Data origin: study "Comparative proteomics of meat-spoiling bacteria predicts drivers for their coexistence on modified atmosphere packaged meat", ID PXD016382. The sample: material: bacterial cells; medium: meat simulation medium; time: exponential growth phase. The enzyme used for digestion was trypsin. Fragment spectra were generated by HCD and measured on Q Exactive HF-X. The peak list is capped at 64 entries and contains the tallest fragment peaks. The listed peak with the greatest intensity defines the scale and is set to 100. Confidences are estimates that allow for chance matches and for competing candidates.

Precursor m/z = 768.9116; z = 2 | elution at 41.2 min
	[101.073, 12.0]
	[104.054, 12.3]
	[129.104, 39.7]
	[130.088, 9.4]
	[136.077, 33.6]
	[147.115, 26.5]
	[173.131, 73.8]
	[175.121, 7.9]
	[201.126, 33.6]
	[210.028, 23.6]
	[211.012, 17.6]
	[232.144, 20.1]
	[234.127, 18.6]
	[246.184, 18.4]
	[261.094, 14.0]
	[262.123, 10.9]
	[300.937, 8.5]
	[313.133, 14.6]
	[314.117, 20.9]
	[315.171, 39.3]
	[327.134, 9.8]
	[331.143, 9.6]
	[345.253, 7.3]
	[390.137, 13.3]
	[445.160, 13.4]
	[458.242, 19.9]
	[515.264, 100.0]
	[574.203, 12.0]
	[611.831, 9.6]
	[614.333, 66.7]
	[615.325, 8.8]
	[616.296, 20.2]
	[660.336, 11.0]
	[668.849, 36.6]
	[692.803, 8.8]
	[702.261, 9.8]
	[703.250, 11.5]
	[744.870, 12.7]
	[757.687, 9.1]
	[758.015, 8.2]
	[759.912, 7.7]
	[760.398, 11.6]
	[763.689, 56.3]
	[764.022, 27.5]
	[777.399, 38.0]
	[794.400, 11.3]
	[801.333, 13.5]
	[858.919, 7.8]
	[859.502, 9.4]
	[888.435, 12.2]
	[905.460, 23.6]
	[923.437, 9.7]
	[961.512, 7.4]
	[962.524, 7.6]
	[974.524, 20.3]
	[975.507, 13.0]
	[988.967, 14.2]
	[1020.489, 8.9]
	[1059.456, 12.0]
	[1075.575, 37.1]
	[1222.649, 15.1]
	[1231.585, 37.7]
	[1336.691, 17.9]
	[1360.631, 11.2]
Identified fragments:
Imm-Q: 101.07
y1-H2O: 129.10
y1-NH3: 130.09
y1: 147.12
a2: 173.13
b2: 201.13
y2: 246.18
b3: 315.17
y3: 345.25
y10²⁺: 611.83
y11-NH3²⁺: 660.34
y11²⁺: 668.85
p-NH3²⁺: 760.40
y7: 859.50
y8: 974.52
y9: 1075.58
y10: 1222.65
y11: 1336.69
Possible peptides:
1) SINFTDEEQKVVK - high
Monoisotopic mass: 1535.7831 Da
Error: +16.6 ppm
Explained intensity: 33%
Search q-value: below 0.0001
Protein: Ribosome-binding ATPase YchF (ychF, A0AB35FXW4)
Residues: 180-192
Measured neutral mass: 1535.809 Da
Likely also present: QWM[Oxidation]EEVKEPNDQYVGPEGR (3+), giving y1 175.12, y2 232.14, y4 458.24, y5 515.26, y6 614.33, y7 777.40, y8 905.46, y9 1020.49, y11 1231.59, y12 1360.63